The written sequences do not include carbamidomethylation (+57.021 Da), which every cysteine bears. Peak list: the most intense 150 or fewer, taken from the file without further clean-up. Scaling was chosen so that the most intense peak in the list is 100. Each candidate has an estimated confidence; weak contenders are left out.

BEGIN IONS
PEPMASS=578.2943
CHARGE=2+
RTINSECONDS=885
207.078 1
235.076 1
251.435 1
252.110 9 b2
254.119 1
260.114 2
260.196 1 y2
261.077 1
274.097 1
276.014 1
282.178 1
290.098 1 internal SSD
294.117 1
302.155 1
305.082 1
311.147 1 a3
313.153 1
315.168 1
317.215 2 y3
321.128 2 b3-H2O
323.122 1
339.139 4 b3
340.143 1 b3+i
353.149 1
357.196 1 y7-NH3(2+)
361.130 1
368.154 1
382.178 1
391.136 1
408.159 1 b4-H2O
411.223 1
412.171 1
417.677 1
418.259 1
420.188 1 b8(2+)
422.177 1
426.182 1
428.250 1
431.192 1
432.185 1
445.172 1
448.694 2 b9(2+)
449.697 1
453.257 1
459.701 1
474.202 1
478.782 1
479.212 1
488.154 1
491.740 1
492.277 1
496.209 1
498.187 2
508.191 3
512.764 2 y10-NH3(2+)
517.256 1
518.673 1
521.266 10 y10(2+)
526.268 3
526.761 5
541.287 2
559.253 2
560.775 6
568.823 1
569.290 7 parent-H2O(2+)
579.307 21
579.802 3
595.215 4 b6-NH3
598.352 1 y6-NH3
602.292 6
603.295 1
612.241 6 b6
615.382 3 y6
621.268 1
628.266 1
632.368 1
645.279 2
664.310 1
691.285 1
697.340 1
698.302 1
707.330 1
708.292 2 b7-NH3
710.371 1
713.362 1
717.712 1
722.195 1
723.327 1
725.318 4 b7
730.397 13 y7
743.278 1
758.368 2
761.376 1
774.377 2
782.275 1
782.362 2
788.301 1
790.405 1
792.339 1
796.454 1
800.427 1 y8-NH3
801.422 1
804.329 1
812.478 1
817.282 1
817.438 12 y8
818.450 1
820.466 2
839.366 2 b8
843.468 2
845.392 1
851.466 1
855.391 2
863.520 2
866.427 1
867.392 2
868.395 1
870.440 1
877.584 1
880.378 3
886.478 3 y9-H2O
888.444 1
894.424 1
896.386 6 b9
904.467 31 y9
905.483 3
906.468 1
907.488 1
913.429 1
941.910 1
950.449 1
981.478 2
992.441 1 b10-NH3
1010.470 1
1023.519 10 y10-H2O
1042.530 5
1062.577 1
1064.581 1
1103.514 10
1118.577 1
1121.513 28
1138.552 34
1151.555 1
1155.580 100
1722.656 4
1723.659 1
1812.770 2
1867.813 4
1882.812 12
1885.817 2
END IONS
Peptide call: NHSSDALNGIK
Confidence: 0.99
Elemental formula: C47H78N16O18 | Calculated mass: 1154.5680 Da | Mass error: +5.2 ppm | Bonds covered: 9 of 10 | Species: Flavobacterium johnsoniae | Measured neutral mass: 1154.574 Da | Order taken from the database: I10-K11

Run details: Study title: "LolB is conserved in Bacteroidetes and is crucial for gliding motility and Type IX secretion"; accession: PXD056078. Organism: Flavobacterium johnsoniae. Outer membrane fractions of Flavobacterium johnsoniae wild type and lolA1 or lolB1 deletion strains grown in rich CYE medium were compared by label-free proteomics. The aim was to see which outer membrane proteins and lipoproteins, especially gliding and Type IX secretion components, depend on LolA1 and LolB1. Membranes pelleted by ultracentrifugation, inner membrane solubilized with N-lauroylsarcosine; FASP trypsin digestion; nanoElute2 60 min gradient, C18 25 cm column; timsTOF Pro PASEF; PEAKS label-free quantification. Protein cleavage by trypsin. Analysis was carried out on timsTOF Pro.